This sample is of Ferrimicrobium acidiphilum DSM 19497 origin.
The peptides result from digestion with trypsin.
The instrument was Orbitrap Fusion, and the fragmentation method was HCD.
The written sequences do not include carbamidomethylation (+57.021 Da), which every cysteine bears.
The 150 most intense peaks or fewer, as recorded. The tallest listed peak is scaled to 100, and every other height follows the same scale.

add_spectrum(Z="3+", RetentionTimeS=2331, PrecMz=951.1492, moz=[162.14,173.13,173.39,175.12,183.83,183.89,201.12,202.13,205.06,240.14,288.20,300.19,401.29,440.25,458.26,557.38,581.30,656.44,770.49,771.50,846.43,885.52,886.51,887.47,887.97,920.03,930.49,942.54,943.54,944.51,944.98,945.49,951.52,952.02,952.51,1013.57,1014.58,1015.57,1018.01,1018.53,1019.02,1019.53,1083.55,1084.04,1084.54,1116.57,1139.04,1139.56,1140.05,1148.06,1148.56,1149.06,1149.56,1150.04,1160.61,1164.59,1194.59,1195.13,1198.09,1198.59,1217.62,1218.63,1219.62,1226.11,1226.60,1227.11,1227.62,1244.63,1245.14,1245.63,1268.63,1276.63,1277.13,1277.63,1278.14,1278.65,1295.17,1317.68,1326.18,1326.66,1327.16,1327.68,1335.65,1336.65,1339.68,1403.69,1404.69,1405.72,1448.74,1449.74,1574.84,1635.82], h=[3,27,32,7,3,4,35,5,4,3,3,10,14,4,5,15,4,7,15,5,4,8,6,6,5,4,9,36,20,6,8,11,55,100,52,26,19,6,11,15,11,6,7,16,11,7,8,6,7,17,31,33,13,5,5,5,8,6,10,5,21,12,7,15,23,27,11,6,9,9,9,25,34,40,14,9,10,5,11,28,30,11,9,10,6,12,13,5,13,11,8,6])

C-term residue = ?
R, arginine.

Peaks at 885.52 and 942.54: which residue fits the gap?
The distance between the peaks is 57.02, which fits the residue mass of glycine (G), 57.02.

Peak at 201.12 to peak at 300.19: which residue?
The gap comes to 99.07. The residue that fits is valine (V), residue mass 99.07.

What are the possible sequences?
TVVTGVEMFNKELGEGM(ox)AGDNVGVLLR
Match probability: 99%

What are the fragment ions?
175.12	y1
288.20	y2
401.29	y3
557.38	y5
656.44	y6
770.49	y7
885.52	y8
942.54	y9
1013.57	y10
1160.61	y11
1217.62	y12
1403.69	y14
887.47	y17++
1018.01	y19++
1083.55	y20++
1226.11	y23++
1276.63	y24++
1326.18	y25++
201.12	b2
300.19	b3
458.26	b5
1335.65	b12
1448.74	b13
846.43	b16++
1244.63	y24-CH4SO++
440.25	b5-H2O
1139.04	b22-H2O++
173.13	a2
205.06	int(GM(ox))
202.13	b2 M+1
886.51	y8 M+1
887.97	y17++ M+1
943.54	y9 M+1
1014.58	y10 M+1
1015.57	y10 M+2
1084.04	y20++ M+1
1084.54	y20++ M+2
1218.63	y12 M+1
1226.60	y23++ M+1
1227.11	y23++ M+2
1227.62	y23++ M+3
1245.14	y24-CH4SO++ M+1
1277.13	y24++ M+1
1277.63	y24++ M+2
1278.14	y24++ M+3
1404.69	y14 M+1
1449.74	b13 M+1

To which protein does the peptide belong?
Elongation factor Tu (tuf, A0A0D8FWX0), residues 255 to 281.

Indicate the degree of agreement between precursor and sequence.
Calculation gives m/z 951.1491, hence an error of +0.1 ppm.

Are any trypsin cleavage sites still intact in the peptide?
Yes, 1; the enzyme did not cut after K11.